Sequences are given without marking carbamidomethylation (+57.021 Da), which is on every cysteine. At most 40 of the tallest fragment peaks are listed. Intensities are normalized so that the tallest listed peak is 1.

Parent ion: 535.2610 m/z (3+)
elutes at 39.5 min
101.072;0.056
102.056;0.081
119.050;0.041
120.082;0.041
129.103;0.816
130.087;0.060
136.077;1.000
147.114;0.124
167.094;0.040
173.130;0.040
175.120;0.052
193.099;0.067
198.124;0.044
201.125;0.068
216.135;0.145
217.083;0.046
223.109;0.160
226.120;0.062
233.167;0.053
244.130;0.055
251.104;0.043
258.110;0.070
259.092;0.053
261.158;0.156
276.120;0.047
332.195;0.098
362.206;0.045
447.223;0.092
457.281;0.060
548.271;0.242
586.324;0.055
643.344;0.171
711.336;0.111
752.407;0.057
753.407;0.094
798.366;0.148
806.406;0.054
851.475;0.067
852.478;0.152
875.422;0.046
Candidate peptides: {"KSGLAEGYSYTDANK": "secure, 99%"}
Mods: none
Elemental formula: C69H106N18O26
Precursor mass error: +5.4 ppm
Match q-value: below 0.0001
Source protein: Cytochrome c (CYC1, P53698)
Neutral mass: 1602.761 Da
Marked peaks: 136.077 = immonium Y | 129.103 = y1-H2O | 548.271 = y5 | 643.344 = b7 | 223.109 = internal YS-CO | 261.158 = y2 | 798.366 = y7 | 216.135 = b2 | 147.114 = y1 | 711.336 = y6 | 332.195 = y3 | 447.223 = y4 | 102.056 = immonium E | 258.110 = internal AEG | 130.087 = y1-NH3 | 457.281 = b5 | 244.130 = y2-NH3 | 586.324 = b6 | 806.406 = b8 | 217.083 = internal TD | 198.124 = b2-H2O | 251.104 = internal YS

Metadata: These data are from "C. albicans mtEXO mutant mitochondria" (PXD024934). The sample was prepared from Candida albicans. Conditions of this sample: material: isolated mitochondria; extract: FASP trypsin digest. Digestion protease: trypsin. Acquired on LTQ Orbitrap Elite with HCD.